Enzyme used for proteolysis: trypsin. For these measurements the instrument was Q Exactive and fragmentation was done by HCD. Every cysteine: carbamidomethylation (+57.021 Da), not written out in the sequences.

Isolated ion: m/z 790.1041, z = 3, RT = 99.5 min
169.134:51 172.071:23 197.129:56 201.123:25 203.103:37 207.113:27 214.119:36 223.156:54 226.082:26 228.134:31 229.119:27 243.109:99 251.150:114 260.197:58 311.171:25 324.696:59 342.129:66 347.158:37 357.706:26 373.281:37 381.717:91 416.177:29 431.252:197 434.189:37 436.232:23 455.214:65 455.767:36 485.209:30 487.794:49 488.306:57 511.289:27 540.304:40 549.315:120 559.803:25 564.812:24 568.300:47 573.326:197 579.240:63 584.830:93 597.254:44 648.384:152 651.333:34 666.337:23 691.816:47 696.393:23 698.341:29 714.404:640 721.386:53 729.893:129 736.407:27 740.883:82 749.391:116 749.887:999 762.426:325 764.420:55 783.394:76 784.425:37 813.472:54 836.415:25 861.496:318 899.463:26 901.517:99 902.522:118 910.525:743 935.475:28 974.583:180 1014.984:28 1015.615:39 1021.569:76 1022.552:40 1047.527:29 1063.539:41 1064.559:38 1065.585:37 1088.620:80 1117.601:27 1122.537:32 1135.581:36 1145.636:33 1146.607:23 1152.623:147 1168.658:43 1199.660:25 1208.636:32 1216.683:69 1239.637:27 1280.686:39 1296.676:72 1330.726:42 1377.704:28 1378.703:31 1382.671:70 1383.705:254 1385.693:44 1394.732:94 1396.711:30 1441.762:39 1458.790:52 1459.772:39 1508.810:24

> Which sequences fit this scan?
{"HLAGGLVNVLNGANQPVPEDLIK": "near certain, 99%"}

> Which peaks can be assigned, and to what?
- PV-CO internal, 169.134
- NG internal, 172.071
- PV internal, 197.129
- DL-CO internal, 201.123
- VN internal, 214.119
- a(2)+, 223.156
- LN internal, 228.134
- DL internal, 229.119
- NQ internal, 243.109
- b(2)+, 251.150
- y(2)+, 260.197
- b(7)++, 324.696
- PED internal, 342.129
- y(6)++, 357.706
- y(3)+, 373.281
- b(8)++, 381.717
- b(9)++, 431.252
- b(5)+, 436.232
- PEDL internal, 455.214
- y(8)++, 455.767
- b(10)++, 487.794
- y(4)+, 488.306
- b(6)+, 549.315
- b(12)-NH3++, 564.812
- y(10)-NH3++, 568.300
- b(12)++, 573.326
- b(7)+, 648.384
- PVPEDL internal, 651.333
- y(6)-H2O+, 696.393
- y(6)+, 714.404
- b(15)-NH3++, 721.386
- b(15)++, 729.893
- b(8)+, 762.426
- precursor-NH3+++, 784.425
- y(7)+, 813.472
- b(9)+, 861.496
- y(8)+, 910.525
- b(10)+, 974.583
- b(11)+, 1088.620
- b(12)+, 1145.636
- y(10)+, 1152.623
- b(13)-NH3+, 1199.660
- b(13)+, 1216.683
- y(12)+, 1280.686
- b(14)+, 1330.726
- y(13)-NH3+, 1377.704
- y(13)-NH3+ isotope, 1378.703
- y(13)+, 1394.732
- b(15)-NH3+, 1441.762
- b(15)+, 1458.790

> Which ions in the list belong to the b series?
b2, b5, b6, b7, b8, b9, b10, b11, b12, b13, b14 and b15.

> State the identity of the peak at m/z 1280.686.
m/z 1280.686 = y(12)+; the last 12 residues (GANQPVPEDLIK), charge 1+.